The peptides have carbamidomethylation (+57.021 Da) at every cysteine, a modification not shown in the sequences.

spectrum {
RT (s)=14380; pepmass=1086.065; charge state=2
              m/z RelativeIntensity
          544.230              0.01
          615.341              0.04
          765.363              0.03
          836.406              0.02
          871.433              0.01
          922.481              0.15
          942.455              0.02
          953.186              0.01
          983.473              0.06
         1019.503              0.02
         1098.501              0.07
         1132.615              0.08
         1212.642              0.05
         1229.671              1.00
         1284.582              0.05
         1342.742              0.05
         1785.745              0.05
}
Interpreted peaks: 922.481 (y8); 1132.615 (y10 +PL); 1229.671 (y11 +P); 615.341 (y11^2); 1342.742 (y12 +L); 942.455 (b10); 1212.642 (y11-NH3)
Best hit: AVLDGSGDNLPPLPSYVFGPR
Match confidence: about even
Neutral mass: 2170.115 Da

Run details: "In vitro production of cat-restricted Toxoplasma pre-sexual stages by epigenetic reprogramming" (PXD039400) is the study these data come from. Organisms in this study: Homo sapiens and Toxoplasma gondii RH. Experimental condition: strain: RH AP2XII-1 mAID / AP2XI-2 mAID; material: infected human foreskin fibroblast cells; genotype: AP2XII-1 and AP2XI-2 conditional double knockdown (auxin-inducible degron); treatment: indole-3-acetic acid (AP2 depletion); time: 48 h; medium: DMEM with 10% fetal bovine serum. The digestion used trypsin. The instrument in this experiment was Q Exactive HF.